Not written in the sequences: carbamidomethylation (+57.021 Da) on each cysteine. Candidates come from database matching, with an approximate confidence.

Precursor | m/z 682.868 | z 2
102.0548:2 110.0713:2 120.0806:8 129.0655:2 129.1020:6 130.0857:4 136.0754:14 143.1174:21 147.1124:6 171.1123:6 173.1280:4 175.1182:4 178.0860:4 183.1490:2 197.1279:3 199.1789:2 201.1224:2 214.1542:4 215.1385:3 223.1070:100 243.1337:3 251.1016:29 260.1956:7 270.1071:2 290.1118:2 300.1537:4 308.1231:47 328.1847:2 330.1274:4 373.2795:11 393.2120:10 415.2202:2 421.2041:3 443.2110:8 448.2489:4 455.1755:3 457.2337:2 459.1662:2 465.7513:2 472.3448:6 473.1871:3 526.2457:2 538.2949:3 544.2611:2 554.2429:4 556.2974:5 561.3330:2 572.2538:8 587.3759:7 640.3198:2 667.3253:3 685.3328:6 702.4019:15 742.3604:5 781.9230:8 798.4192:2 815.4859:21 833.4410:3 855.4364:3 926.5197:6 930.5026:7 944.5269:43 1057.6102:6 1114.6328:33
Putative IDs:
#1 SYGIEIDDVLLK - 0.99
Modifications: none; Theoretical neutral mass: 1363.7235 Da; Share of listed intensity explained: 78%; Backbone bonds with an ion: 10 of 11; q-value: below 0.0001; Protein match: Nucleic acid methyltransferase (BATR1942_12475, A0ABM5LZT5); Species: Bacillus atrophaeus
Fragment matches: y1 = 147.1124, y2 = 260.1956, y3 = 373.2795, y4 = 472.3448, y5 = 587.3759, y6 = 702.4019, y7 = 815.4859, y8 = 944.5269, y9 = 1057.6102, y10 = 1114.6328, b2 = 251.1016, b3 = 308.1231, b4 = 421.2041, y1-H2O = 129.1020, y1-NH3 = 130.0857, y8-H2O = 926.5197, b3-H2O = 290.1118, a2 = 223.1070, a4 = 393.2120, int. GI-CO = 143.1174, int. GI = 171.1123, int. IE-CO = 215.1385, int. IE = 243.1337, int. GIE = 300.1537, int. DVL = 328.1847, int. DDV = 330.1274, int. IDDV = 443.2110, int. EIDD = 473.1871, immonium E = 102.0548, immonium Y = 136.0754

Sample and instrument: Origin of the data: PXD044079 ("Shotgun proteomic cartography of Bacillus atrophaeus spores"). The sample comes from Bacillus atrophaeus ATCC 9372. Shotgun proteomics was used to catalogue the proteome of Bacillus atrophaeus spores, a biological indicator used to test decontamination procedures. Four spore protein samples were analysed. The protein sample was treated with trypsin for digestion. MS instrument: Q Exactive HF.